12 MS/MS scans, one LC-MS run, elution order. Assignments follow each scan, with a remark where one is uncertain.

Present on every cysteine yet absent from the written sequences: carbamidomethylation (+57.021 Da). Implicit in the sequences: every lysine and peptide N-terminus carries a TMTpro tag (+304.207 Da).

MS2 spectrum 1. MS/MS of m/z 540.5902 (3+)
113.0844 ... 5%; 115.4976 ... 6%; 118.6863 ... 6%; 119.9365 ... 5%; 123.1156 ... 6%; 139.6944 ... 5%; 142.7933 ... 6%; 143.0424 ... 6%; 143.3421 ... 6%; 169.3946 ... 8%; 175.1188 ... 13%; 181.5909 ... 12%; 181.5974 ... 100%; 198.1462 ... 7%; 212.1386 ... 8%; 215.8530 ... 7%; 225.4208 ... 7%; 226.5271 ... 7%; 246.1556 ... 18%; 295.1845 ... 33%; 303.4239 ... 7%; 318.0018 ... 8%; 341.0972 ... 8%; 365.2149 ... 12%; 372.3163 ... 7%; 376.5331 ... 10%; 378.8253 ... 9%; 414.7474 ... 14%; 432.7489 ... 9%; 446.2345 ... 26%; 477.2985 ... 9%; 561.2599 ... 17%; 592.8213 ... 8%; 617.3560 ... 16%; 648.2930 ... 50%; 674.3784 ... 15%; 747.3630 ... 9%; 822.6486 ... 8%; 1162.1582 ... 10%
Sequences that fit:
- TAS[Phospho]AGTVSDAEAR (probable)
Molecular formula: C56[13C]7H108N17[15N]2O28P
Explained intensity: 33%
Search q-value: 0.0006
Fragment ions:
m/z 648.2930: y6
m/z 446.2345: y4
m/z 246.1556: y2
m/z 561.2599: y5
m/z 617.3560: b4-H3PO4
m/z 674.3784: b5-H3PO4
m/z 175.1188: y1
m/z 747.3630: y7
m/z 477.2985: b2

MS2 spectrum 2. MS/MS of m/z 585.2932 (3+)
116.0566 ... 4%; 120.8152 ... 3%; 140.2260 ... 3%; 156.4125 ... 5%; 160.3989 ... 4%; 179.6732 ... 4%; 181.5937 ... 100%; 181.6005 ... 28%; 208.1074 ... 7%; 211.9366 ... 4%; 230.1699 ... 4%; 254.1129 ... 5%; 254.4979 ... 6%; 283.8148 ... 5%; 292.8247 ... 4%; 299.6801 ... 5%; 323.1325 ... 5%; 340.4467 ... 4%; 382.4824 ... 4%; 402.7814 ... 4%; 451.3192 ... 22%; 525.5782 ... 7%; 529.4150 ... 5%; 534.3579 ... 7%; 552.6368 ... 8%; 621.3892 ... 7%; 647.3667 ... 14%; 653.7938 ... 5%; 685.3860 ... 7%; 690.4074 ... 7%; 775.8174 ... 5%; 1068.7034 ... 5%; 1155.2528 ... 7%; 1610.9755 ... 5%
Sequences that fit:
- GDLGASS[Phospho]PSM[Oxidation]K (favoured)
- GDLGAS[Phospho]SPSM[Oxidation]K (outside chance)
The doubt is over which residue is modified.
Fragment ions for the first candidate:
m/z 451.3192: y1
m/z 647.3667: b4
m/z 552.6368: precursor-H3PO4 3+
m/z 534.3579: y2-CH4SO
m/z 685.3860: y3
m/z 621.3892: y3-CH4SO
m/z 299.6801: y2 2+

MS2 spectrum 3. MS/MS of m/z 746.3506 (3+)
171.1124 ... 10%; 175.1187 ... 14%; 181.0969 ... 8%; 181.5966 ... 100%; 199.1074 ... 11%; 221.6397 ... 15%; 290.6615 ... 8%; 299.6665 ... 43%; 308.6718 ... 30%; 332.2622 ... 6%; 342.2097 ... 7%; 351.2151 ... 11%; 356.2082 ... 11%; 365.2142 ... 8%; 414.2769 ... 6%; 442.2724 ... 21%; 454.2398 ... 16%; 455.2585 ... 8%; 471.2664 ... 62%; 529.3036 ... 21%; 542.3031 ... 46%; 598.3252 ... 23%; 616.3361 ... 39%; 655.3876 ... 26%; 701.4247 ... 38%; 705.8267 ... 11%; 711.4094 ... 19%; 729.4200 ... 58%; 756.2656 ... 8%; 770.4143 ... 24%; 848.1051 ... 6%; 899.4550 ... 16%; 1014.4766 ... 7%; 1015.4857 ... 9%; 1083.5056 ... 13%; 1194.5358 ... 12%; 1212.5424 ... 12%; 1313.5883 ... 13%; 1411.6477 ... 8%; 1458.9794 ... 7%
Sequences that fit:
- HSSLPTES[Phospho]DEDIAPAQR (probable)
- HSSLPT[Phospho]ESDEDIAPAQR (outside chance)
The doubt is over which residue is modified.
Molecular formula: C84[13C]7H147N24[15N]2O37P
Explained intensity: 79%
Fragment ions for the first candidate:
m/z 471.2664: y4
m/z 729.4200: b4
m/z 542.3031: y5
m/z 299.6665: b3-H2O 2+
m/z 616.3361: b3
m/z 701.4247: a4
m/z 308.6718: b3 2+
m/z 655.3876: y6
m/z 770.4143: y7
m/z 598.3252: b3-H2O
m/z 529.3036: b2
m/z 442.2724: b1
m/z 711.4094: b4-H2O
m/z 454.2398: y4-NH3
m/z 899.4550: y8
m/z 221.6397: b1 2+
m/z 175.1187: y1
m/z 1083.5056: y10-H3PO4
m/z 1313.5883: y12-H3PO4
m/z 1212.5424: y11-H3PO4
m/z 705.8267: y13-H3PO4 2+
m/z 199.1074: internal PT
m/z 356.2082: b4-H2O 2+
m/z 171.1124: internal PT-CO
m/z 1015.4857: y9 isotope
m/z 181.0969: internal PT-H2O
m/z 455.2585: b6-H2O 2+
m/z 365.2142: b4 2+
m/z 1014.4766: y9
m/z 414.2769: a1

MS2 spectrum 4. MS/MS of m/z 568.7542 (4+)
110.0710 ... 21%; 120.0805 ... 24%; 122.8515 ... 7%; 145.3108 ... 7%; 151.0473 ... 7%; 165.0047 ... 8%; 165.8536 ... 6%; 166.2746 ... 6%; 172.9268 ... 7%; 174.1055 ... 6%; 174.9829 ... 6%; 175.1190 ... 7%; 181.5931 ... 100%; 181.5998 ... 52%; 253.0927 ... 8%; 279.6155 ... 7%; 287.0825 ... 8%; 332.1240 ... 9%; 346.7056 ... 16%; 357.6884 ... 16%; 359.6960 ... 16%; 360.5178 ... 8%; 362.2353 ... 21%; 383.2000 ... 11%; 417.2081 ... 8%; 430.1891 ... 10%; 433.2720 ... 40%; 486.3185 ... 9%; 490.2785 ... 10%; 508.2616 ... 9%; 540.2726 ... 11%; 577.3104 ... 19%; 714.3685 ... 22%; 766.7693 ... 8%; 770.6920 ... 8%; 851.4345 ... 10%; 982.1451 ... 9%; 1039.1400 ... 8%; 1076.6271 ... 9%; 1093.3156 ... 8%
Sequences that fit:
- GAFS[Phospho]DSEDIDHHSLMAR (uncertain)
- GAFSDS[Phospho]EDIDHHSLMAR (uncertain)
The doubt is over which residue is modified.
Fragment ions for the first candidate:
m/z 433.2720: b2
m/z 120.0805: immonium F
m/z 714.3685: y6
m/z 362.2353: b1
m/z 110.0710: immonium H
m/z 577.3104: y5
m/z 357.6884: y6 2+
m/z 540.2726: y9 2+
m/z 490.2785: y4
m/z 851.4345: y7
m/z 417.2081: y7-H2O 2+
m/z 360.5178: y9 3+
m/z 175.1190: y1

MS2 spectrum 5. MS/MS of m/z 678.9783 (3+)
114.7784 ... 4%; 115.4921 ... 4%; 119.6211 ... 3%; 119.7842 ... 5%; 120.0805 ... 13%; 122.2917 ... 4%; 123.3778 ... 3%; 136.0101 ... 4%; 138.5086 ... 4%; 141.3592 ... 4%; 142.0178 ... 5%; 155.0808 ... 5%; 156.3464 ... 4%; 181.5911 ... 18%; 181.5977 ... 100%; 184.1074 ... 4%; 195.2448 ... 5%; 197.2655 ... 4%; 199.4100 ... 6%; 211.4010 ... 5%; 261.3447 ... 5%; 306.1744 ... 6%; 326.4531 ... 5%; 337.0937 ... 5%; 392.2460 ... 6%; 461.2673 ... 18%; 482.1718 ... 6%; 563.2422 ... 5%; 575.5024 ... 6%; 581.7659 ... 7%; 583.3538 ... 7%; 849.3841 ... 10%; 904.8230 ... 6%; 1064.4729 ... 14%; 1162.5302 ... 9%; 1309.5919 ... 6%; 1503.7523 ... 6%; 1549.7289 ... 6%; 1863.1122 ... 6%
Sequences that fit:
- SS[Phospho]PAFPGGTSSAWENR (probable)
Molecular formula: C79[13C]7H129N22[15N]2O31P
Explained intensity: 18%
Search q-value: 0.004
Fragment ions:
m/z 461.2673: b2-H3PO4
m/z 1064.4729: y10
m/z 120.0805: immonium F
m/z 849.3841: y7
m/z 392.2460: b1

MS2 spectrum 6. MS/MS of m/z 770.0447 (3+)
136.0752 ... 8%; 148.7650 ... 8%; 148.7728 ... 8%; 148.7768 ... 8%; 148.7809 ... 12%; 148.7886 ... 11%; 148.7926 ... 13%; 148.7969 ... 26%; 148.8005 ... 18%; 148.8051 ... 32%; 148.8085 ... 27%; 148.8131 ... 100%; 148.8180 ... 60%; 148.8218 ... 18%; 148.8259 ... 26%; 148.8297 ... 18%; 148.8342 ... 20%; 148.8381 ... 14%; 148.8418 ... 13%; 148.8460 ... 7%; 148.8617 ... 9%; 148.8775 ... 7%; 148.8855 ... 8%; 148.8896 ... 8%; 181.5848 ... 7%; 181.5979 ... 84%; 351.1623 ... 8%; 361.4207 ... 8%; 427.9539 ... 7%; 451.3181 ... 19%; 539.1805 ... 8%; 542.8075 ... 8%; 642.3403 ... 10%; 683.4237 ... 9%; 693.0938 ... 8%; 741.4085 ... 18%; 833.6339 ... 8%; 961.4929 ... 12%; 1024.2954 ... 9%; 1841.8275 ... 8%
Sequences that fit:
- YSSVYGAS[Phospho]VSDEDLK (uncertain)
- YSSVYGASVS[Phospho]DEDLK (uncertain)
The doubt is over which residue is modified.
Fragment ions for the first candidate:
m/z 451.3181: y1
m/z 741.4085: b4
m/z 961.4929: b6
m/z 642.3403: b3
m/z 136.0752: immonium Y

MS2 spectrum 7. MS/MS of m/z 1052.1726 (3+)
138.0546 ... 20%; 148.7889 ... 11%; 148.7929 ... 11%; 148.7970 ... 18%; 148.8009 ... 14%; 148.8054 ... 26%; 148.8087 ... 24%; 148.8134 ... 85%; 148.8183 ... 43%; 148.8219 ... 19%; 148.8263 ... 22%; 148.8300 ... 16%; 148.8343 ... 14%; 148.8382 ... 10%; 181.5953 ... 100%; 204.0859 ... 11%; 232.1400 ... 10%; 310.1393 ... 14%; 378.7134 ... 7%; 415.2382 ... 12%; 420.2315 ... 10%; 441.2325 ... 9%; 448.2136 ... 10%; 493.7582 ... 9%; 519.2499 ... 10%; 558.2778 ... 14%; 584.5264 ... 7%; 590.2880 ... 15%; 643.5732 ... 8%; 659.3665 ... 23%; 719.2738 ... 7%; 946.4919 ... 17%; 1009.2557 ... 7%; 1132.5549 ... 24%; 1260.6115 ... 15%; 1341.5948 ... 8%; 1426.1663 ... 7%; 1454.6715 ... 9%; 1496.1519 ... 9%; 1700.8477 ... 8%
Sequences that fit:
- VEGS[Phospho]PTEEAGLPTELQGEGLSVAASEGR (probable)
Molecular formula: C123[13C]7H214N33[15N]2O53P
Explained intensity: 22%
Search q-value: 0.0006
Fragment ions:
m/z 1132.5549: y12
m/z 659.3665: b4-H3PO4
m/z 946.4919: y10
m/z 590.2880: y6
m/z 1260.6115: y13
m/z 519.2499: y5
m/z 232.1400: y2
m/z 448.2136: y4
m/z 1454.6715: b11
m/z 441.2325: internal LPTE
m/z 1700.8477: y17
m/z 1341.5948: b10

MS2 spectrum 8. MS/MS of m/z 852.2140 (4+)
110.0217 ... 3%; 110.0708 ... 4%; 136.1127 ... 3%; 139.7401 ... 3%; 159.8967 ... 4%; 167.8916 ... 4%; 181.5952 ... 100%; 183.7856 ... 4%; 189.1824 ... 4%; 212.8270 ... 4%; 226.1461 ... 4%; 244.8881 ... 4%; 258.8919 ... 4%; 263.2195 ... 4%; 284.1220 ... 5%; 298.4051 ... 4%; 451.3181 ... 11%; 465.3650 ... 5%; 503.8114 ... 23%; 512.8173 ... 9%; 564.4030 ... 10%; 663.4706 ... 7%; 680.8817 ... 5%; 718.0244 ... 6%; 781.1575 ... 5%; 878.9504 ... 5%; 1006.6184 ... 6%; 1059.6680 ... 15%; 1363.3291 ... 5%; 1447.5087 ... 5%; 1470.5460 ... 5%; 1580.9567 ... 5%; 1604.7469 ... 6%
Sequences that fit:
- GEKT[Phospho]PPDTELHQEPVPADLVLK (probable)
Molecular formula: C131[13C]21H249N30[15N]6O48P
Explained intensity: 29%
Fragment ions:
m/z 503.8114: b4-H3PO4 2+
m/z 1059.6680: y7
m/z 451.3181: y1
m/z 564.4030: y2
m/z 663.4706: y3
m/z 1006.6184: b4-H3PO4
m/z 878.9504: b10 2+
m/z 284.1220: internal PAD
m/z 110.0708: immonium H

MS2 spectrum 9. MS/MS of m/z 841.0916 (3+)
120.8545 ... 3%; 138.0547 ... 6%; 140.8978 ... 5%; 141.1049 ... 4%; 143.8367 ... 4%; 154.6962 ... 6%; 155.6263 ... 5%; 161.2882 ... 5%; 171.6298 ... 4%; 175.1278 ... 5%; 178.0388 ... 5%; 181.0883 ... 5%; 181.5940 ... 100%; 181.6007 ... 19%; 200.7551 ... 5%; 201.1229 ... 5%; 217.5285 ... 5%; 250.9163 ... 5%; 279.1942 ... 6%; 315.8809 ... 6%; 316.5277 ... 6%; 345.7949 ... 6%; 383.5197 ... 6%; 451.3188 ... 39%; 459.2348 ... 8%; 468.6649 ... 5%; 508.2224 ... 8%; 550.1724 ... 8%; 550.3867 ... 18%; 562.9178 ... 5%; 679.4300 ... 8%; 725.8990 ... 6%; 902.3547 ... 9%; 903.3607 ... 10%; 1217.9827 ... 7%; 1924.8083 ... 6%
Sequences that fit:
- NS[Phospho]DSNLLSLDGLDNEVK (uncertain)
- NSDS[Phospho]NLLSLDGLDNEVK (uncertain)
The doubt is over which residue is modified.
Fragment ions for the first candidate:
m/z 451.3188: y1
m/z 550.3867: y2
m/z 903.3607: b5 isotope
m/z 902.3547: b5
m/z 679.4300: y3

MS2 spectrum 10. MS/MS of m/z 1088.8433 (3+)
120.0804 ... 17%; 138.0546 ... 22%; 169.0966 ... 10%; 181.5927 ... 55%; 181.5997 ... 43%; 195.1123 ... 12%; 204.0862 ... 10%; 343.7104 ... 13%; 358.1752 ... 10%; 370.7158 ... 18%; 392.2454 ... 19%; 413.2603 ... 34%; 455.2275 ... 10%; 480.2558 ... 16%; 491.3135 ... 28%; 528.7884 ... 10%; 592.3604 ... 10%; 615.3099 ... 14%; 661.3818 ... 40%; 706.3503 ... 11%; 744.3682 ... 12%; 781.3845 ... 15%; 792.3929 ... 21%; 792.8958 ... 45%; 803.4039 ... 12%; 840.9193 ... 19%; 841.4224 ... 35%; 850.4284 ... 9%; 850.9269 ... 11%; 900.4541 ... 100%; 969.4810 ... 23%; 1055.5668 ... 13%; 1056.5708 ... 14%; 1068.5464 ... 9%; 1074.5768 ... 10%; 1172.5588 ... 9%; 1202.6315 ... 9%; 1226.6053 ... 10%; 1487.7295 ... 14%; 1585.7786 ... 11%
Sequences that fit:
- SVTS[Phospho]PISDFPAPPPYSAVS[Phospho]PPPEAFSR (favoured)
- SVTSPIS[Phospho]DFPAPPPYSAVS[Phospho]PPPEAFSR (outside chance)
The doubt is over which residue is modified.
Fragment ions for the first candidate:
m/z 900.4541: y8
m/z 661.3818: b4-H3PO4
m/z 841.4224: y16-H3PO4 2+ isotope
m/z 491.3135: b2
m/z 792.3929: y15-H3PO4 2+
m/z 392.2454: b1
m/z 840.9193: y16-H3PO4 2+
m/z 120.0804: immonium F
m/z 480.2558: y4
m/z 615.3099: internal PPYSAV
m/z 195.1123: internal PP
m/z 803.4039: y7
m/z 706.3503: y6
m/z 455.2275: internal PPPY
m/z 592.3604: b3
m/z 358.1752: internal PPY
m/z 169.0966: internal PA
m/z 1226.6053: y12-H3PO4
m/z 1068.5464: y10-H3PO4

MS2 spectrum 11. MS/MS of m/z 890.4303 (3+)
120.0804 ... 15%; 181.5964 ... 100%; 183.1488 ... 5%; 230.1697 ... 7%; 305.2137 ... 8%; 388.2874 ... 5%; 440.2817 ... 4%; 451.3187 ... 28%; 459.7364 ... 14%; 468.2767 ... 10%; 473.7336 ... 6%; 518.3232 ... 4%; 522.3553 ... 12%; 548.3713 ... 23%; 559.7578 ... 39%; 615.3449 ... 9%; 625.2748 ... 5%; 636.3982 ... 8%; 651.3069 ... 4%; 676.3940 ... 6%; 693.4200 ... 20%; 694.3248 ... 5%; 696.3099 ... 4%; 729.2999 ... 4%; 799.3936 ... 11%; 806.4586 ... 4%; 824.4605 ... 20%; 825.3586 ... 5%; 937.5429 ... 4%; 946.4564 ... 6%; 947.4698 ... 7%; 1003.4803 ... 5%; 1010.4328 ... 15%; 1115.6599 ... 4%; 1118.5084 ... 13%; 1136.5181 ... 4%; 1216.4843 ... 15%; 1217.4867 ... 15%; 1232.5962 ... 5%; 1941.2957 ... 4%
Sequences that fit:
- YFDS[Phospho]FGDLSSASAIMGNAK (secure)
Molecular formula: C103[13C]14H180N23[15N]4O39PS
Explained intensity: 43%
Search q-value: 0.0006
Fragment ions:
m/z 451.3187: y1
m/z 824.4605: y5
m/z 693.4200: y4
m/z 1217.4867: b7 isotope
m/z 120.0804: immonium F
m/z 1216.4843: b7
m/z 1118.5084: b7-H3PO4
m/z 522.3553: y2
m/z 799.3936: b4-H3PO4
m/z 468.2767: b1
m/z 615.3449: b2
m/z 636.3982: y3
m/z 305.2137: whole tag
m/z 676.3940: y4-NH3
m/z 946.4564: b5-H3PO4
m/z 1003.4803: b6-H3PO4
m/z 937.5429: y6
m/z 440.2817: a1

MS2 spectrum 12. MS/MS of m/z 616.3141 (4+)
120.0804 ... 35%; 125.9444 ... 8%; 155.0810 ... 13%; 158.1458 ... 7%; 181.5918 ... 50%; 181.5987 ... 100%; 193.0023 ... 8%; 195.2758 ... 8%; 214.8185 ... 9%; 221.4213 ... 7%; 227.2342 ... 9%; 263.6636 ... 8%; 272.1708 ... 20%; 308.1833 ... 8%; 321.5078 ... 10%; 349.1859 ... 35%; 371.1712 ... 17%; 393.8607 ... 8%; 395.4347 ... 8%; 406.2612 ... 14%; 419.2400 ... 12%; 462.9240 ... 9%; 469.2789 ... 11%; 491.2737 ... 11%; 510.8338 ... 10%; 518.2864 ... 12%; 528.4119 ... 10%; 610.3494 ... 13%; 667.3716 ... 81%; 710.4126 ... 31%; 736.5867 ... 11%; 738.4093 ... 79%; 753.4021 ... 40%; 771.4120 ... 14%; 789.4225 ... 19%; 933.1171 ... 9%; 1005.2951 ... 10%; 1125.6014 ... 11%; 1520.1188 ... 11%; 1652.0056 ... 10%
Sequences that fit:
- TFGGAPGFSLGS[Phospho]PLSSPVFPR (uncertain)
- TFGGAPGFSLGSPLSS[Phospho]PVFPR (outside chance)
- TFGGAPGFS[Phospho]LGSPLSSPVFPR (outside chance)
The doubt is over which residue is modified.
Fragment ions for the first candidate:
m/z 667.3716: b4
m/z 738.4093: b5
m/z 120.0804: immonium F
m/z 710.4126: a5
m/z 272.1708: y2
m/z 789.4225: y7
m/z 771.4120: y7-H2O
m/z 406.2612: b1
m/z 610.3494: b3
m/z 419.2400: y3
m/z 1125.6014: y11-H3PO4
m/z 491.2737: y9-H2O 2+
m/z 308.1833: y5 2+

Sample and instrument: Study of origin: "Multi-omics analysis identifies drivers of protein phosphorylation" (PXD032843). Source organism: Mus musculus. The study asks which genetic factors drive protein phosphorylation across genetically diverse mice. Heart, kidney and liver from one male and one female mouse of each of 58 Collaborative Cross strains were profiled for proteins, phosphopeptides and transcripts. Phosphorylation QTL were mapped and mediation analysis identified kinases and other regulators. Each run is a TMT multiplex of many mice. Conditions of this sample: strain: Collaborative Cross strains (mixed in multiplex); material: heart; treatment: fasted 6 hours; extract: Fe-NTA phosphopeptide enrichment; multiplexed samples: male and female mice of 58 Collaborative Cross strains plus pooled reference. Enzyme used for proteolysis: trypsin. The spectra were recorded with HCD fragmentation.